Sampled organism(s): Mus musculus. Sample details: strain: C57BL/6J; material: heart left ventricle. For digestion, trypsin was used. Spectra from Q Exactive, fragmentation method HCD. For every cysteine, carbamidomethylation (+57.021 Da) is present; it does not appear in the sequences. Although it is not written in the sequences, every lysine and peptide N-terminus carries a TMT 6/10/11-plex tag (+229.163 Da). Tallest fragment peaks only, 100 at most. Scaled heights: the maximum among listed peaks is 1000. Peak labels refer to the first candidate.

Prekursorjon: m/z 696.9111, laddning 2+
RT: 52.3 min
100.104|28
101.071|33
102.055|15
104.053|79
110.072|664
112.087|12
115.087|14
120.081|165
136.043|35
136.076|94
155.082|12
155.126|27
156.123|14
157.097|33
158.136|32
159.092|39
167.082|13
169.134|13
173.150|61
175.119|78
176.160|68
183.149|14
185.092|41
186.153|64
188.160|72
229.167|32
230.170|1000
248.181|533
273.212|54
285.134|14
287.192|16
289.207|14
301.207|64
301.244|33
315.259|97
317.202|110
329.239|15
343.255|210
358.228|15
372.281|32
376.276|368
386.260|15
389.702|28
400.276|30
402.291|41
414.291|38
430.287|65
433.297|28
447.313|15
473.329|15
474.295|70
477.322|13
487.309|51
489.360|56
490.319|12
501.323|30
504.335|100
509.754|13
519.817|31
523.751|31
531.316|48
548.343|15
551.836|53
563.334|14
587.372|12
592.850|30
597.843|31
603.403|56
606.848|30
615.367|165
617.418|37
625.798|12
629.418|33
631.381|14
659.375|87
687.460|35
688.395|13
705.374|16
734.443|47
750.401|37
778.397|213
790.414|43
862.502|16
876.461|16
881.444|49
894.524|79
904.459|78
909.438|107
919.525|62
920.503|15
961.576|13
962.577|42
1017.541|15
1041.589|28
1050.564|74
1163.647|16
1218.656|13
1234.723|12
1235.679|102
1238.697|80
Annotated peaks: Imm-Q (101.071) | Imm-M (104.053) | cleaved tag (230.170) | a1 (315.259) | b1 (343.255) | y1 (376.276) | b2 (474.295) | y2 (489.360) | b3 (531.316) | y3 (603.403) | a4 (631.381) | b4 (659.375) | parent-NH3^2 (688.395) | y4 (734.443) | b5 (790.414) | y5 (862.502) | a6 (876.461) | b6 (904.459) | y6 (919.525) | b7 (1017.541) | y7 (1050.564)
Top hit: LMGQMNIK
Match confidence: 99%
Molecular formula: C55[13C]8H111N13[15N]2O15S2; Precursor mass error: +3.0 ppm; Intensity explained: 36%; Cleavages seen: 7 of 7; Residues whose order the peaks leave open: none